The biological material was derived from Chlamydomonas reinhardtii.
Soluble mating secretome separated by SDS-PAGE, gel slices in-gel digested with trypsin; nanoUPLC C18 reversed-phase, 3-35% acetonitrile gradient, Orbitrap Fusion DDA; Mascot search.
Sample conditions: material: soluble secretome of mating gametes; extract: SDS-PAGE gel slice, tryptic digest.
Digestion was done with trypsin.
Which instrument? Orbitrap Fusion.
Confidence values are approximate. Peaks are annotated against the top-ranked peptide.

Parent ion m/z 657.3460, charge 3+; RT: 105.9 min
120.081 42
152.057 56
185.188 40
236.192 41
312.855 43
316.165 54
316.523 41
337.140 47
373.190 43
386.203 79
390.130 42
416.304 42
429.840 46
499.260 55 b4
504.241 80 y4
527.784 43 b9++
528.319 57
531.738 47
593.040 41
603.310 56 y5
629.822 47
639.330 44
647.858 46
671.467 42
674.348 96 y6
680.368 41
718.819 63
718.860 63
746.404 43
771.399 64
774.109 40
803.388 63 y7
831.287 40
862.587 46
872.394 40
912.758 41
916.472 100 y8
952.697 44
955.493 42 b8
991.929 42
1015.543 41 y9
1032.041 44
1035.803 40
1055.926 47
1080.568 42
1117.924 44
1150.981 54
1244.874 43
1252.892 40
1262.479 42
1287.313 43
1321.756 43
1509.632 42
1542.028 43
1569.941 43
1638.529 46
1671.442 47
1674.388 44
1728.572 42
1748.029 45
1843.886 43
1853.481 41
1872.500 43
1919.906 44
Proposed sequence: RNIDLTNQVLEAVEEAR
Est. probability: 0.90
Mods: none
Chemical formula: C82H140N26O30
Monoisotopic mass: 1969.0229 Da
Precursor mass error: -3.4 ppm
Cleavages seen: 7 of 16
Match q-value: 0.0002
Protein: Cilia- and flagella-associated protein 36 (CHLRE_09g395250v5, A0A2K3DD80)
Residues: 93-109
Protein's organism: Chlamydomonas reinhardtii
Measured neutral mass: 1969.016 Da